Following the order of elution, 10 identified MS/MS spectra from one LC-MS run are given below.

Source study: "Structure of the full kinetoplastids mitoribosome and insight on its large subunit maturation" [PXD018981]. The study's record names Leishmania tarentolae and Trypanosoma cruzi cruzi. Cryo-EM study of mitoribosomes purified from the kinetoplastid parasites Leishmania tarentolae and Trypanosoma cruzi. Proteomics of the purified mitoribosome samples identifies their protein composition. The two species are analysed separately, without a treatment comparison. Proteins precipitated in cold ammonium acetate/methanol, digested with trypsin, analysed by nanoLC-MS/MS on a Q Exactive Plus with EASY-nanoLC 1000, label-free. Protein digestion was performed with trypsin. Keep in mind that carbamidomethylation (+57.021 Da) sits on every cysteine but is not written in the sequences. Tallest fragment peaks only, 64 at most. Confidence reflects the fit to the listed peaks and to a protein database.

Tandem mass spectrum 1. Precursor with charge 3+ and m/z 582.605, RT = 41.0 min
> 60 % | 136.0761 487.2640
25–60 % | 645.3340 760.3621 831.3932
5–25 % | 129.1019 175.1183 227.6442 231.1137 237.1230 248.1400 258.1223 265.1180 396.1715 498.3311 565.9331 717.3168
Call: QFHTHTYADGTPQSR
Conf.: 0.90
Protein match: Dnaj-like protein (LtaPh_3011400, A0A640KMY6); Protein's organism: Leishmania tarentolae
Identified fragments:
136.0761	Imm-Y
175.1183	y1
237.1230	internal-TY-CO
248.1400	a2
258.1223	b2-H2O
265.1180	internal-TY
396.1715	b3-NH3
487.2640	y4
645.3340	y6
760.3621	y7
831.3932	y8

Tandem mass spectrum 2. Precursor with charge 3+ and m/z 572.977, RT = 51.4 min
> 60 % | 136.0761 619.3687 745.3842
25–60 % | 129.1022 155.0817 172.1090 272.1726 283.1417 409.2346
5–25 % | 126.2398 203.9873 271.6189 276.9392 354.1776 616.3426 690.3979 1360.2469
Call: SRTGLTEPGQAPLHPR
Conf.: 0.90
Protein match: Treble clef zinc finger domain-containing protein (LtaPh_1803400, A0A640KEX0); Protein's organism: Leishmania tarentolae
Identified fragments:
155.0817	internal-PG
272.1726	y2
283.1417	internal-PGQ
354.1776	internal-PGQA
409.2346	y3
616.3426	b6
619.3687	y5
745.3842	b7

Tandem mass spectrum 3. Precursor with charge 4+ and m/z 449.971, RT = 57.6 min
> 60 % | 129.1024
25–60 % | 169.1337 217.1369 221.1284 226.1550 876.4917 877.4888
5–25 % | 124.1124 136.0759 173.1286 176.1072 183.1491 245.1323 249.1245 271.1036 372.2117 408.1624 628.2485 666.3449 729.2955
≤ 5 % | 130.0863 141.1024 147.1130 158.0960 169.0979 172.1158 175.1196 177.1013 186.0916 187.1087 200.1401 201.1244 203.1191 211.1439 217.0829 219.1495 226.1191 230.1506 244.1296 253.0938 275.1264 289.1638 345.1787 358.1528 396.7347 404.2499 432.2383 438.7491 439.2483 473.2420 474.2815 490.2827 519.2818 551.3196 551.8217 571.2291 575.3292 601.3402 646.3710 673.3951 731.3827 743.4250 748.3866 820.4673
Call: TFTKDKTVFTGYHHD
Conf.: 0.90
Protein match: Uncharacterized protein (LtaPh_2830000, A0A640KL84); Protein's organism: Leishmania tarentolae
Identified fragments:
136.0759	Imm-Y
221.1284	a2
249.1245	b2
253.0938	y2-H2O
271.1036	y2
408.1624	y3
571.2291	y4
628.2485	y5
729.2955	y6

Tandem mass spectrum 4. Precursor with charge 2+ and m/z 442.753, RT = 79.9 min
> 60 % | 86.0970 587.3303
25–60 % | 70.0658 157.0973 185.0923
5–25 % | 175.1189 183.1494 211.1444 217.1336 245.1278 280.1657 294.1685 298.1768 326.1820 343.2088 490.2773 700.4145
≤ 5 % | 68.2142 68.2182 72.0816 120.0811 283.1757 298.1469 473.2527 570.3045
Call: SPLPFPAR
Conf.: 0.99
Protein match: Uncharacterized protein (LtaPh_2211700, A0A640KGL0); Protein's organism: Leishmania tarentolae
Identified fragments:
70.0658	Imm-P
86.0970	Imm-L/I
120.0811	Imm-F
157.0973	a2
175.1189	y1
183.1494	internal-PL-CO
185.0923	b2
211.1444	internal-PL
217.1336	internal-PF-CO
245.1278	internal-PF
280.1657	b3-H2O
294.1685	y5++
298.1768	b3
326.1820	y3-NH3
343.2088	y3
473.2527	y4-NH3
490.2773	y4
570.3045	y5-NH3
587.3303	y5
700.4145	y6

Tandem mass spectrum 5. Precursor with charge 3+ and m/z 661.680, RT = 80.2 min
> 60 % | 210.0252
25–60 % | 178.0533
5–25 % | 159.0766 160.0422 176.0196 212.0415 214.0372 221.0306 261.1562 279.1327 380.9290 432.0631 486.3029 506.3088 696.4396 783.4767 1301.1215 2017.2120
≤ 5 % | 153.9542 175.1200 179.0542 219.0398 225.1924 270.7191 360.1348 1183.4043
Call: SASGEERAAAAAGASPIPITR
Conf.: 0.90
Protein match: Pentacotripeptide-repeat region of PRORP domain-containing protein (LtaPh_2811000, A0A640KKC2); Protein's organism: Leishmania tarentolae
Identified fragments:
159.0766	b2
175.1200	y1
486.3029	y4
696.4396	y6
783.4767	y7

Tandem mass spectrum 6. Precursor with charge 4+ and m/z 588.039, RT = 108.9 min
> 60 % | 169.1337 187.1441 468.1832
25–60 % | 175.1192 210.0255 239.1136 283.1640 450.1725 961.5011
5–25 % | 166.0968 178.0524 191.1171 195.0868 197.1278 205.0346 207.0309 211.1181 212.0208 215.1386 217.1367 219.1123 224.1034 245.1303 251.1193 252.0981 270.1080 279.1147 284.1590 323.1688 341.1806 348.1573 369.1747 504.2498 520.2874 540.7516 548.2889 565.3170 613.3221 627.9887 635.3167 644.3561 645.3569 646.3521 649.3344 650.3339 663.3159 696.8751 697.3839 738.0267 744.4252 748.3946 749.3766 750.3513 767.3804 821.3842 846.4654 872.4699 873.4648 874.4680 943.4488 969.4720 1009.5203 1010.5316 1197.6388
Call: HTNDERLVDAVNFASDAYRR
Conf.: 0.90
Protein match: Uncharacterized protein (LtaPh_2719700, A0A640KKQ5); Protein's organism: Leishmania tarentolae
Identified fragments:
175.1192	y1
211.1181	a2
239.1136	b2
283.1640	y4++
450.1725	b4-H2O
468.1832	b4
540.7516	b9++
548.2889	y4-NH3
565.3170	y4
627.9887	y16+++
635.3167	y11++
663.3159	y5-NH3
738.0267	y19+++
749.3766	y6-H2O
750.3513	y6-NH3
767.3804	y6
821.3842	y7-NH3

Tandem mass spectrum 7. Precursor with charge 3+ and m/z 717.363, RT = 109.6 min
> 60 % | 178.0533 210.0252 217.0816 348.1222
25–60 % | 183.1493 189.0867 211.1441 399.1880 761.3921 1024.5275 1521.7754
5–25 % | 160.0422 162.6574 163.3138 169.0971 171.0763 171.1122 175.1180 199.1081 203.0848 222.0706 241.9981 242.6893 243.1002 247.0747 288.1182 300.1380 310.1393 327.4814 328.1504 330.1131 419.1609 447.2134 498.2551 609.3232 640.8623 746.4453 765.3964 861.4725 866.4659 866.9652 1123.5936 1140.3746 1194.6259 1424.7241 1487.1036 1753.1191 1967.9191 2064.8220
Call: TDMAPLPTEAVYDTEQLKK
Conf.: 0.99
Protein match: pyruvate dehydrogenase (acetyl-transferring) (LtaPh_1813400, A0A640KF87); Protein's organism: Leishmania tarentolae
Identified fragments:
169.0971	internal-AP
171.1122	internal-AV
183.1493	internal-PL-CO
189.0867	a2
199.1081	internal-PT
203.0848	internal-MA
211.1441	internal-PL
217.0816	b2
247.0747	internal-DM
300.1380	internal-MAP
310.1393	internal-PTE-H2O
328.1504	internal-PTE
330.1131	b3-H2O
348.1222	b3
399.1880	internal-PTEA
419.1609	b4
498.2551	internal-PTEAV
609.3232	internal-PLPTEA
746.4453	y6
761.3921	y13++
861.4725	y7
866.4659	y15++
866.9652	y15++ 13C
1024.5275	y8
1123.5936	y9
1194.6259	y10
1424.7241	y12
1521.7754	y13

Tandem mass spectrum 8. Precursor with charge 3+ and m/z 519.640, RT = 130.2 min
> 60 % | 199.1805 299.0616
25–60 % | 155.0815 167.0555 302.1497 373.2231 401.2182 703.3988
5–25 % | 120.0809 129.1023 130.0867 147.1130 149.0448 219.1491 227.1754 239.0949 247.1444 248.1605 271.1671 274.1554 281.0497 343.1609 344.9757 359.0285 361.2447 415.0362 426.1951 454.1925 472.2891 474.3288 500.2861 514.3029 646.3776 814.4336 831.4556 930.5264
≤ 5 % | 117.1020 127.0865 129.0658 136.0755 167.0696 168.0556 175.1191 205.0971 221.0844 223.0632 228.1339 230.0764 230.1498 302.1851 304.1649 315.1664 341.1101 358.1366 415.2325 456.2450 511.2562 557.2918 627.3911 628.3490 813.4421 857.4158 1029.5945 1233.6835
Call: IIPGFVVQGGDILTK
Conf.: 0.99
Protein match: Peptidyl-prolyl cis-trans isomerase (LtaPh_2214200, A0A640KGD5); Protein's organism: Leishmania tarentolae
Identified fragments:
120.0809	Imm-F
129.1023	y1-H2O
130.0867	y1-NH3
147.1130	y1
199.1805	a2
227.1754	b2
230.0764	internal-GGD
230.1498	y2-H2O
248.1605	y2
302.1497	internal-PGF
304.1649	internal-GFV
343.1609	internal-GGDI
358.1366	internal-QGGD
361.2447	y3
401.2182	internal-PGFV
415.2325	internal-IPGF
474.3288	y4
500.2861	internal-PGFVV
627.3911	b6
628.3490	internal-PGFVVQ
646.3776	y6
703.3988	y7
813.4421	y8-H2O
814.4336	y8-NH3
831.4556	y8
930.5264	y9
1029.5945	y10
1233.6835	y12

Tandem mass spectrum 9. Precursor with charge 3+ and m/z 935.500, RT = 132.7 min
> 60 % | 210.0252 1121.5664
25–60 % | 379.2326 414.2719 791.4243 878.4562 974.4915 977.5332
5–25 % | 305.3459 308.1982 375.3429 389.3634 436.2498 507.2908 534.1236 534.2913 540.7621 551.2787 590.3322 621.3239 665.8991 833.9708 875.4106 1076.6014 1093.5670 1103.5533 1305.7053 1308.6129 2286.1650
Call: RYTPVEEVFPPLAGATVVSGLSSSAAAK
Conf.: 0.90
Protein match: G domain-containing protein (LtaPh_2504800, A0A640KJA2); Protein's organism: Leishmania tarentolae
Identified fragments:
308.1982	internal-PPL
379.2326	internal-PPLA
507.2908	internal-PPLAGA
534.2913	y6
621.3239	y7
791.4243	y9
833.9708	y19-NH3++
875.4106	b7
878.4562	y10
974.4915	b8
977.5332	y11
1076.6014	y12
1093.5670	a9
1103.5533	b9-H2O
1121.5664	b9
1305.7053	y15

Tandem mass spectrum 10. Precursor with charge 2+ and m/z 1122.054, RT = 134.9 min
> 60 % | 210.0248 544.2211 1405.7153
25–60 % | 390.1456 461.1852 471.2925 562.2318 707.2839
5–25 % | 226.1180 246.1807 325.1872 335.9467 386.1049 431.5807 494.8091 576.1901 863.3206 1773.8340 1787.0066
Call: (pyro)-QFMATYLPEFNRQYPQVK
Conf.: 0.90
Protein match: Large ribosomal subunit protein mL43 (LtaPh_3120200, A0A640KQ43); Protein's organism: Leishmania tarentolae
Identified fragments:
226.1180	internal-PQ
246.1807	y2
325.1872	internal-PQV
390.1456	b3
461.1852	b4
471.2925	y4
544.2211	b5-H2O
562.2318	b5
707.2839	b6-H2O
1405.7153	y11